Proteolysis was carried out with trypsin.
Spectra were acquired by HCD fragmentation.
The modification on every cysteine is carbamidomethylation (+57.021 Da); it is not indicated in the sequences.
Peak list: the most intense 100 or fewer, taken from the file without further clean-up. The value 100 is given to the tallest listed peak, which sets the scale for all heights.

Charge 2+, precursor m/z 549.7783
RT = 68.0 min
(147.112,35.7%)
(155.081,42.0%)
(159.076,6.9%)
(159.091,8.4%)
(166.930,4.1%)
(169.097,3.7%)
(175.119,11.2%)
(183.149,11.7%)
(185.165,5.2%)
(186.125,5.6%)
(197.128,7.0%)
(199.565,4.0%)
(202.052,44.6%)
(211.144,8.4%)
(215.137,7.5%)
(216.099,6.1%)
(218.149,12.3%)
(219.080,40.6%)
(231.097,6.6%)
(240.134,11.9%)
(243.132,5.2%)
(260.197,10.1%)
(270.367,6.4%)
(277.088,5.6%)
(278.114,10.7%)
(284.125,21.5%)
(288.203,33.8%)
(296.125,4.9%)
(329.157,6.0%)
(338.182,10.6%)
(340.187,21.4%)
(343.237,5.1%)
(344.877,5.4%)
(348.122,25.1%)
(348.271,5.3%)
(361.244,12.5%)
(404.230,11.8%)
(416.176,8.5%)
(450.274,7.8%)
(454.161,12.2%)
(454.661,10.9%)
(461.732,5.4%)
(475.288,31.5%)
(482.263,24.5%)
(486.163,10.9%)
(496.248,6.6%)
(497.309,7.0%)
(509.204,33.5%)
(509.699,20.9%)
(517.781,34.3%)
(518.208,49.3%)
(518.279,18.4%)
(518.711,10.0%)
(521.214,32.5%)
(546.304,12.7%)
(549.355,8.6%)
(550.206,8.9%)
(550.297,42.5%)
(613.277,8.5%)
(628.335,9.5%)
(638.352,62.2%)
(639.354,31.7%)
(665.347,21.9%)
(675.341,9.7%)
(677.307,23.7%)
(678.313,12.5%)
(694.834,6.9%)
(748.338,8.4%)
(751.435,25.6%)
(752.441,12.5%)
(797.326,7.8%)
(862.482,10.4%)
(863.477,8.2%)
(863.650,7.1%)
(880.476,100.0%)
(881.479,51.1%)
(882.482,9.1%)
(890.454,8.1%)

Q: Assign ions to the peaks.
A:
147.112 y1 +K
260.197 y2 +L
361.244 y3 +T
475.288 y4 +N
638.352 y5 +Y
751.435 y6 +L
880.476 y7 +E
219.080 b2 +AM[Oxidation]
348.122 b3 +E
343.237 y3-H2O
155.081 b2-CH4SO
284.125 b3-CH4SO
517.781 p-CH4SO^2
518.279 p-CH4SO^2 iso1
639.354 y5 iso1
752.441 y6 iso1
881.479 y7 iso1
882.482 y7 iso2

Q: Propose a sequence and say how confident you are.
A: AM[Oxidation]ELYNTLK (confidence 99%)

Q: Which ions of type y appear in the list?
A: y1, y2, y3, y4, y5, y6 and y7.

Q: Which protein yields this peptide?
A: General secretion pathway protein GspC (B9G79_10880, A0A1Z3N986, Bdellovibrio bacteriovorus), residues 274 to 282; it is shared, with other genes numbering 1.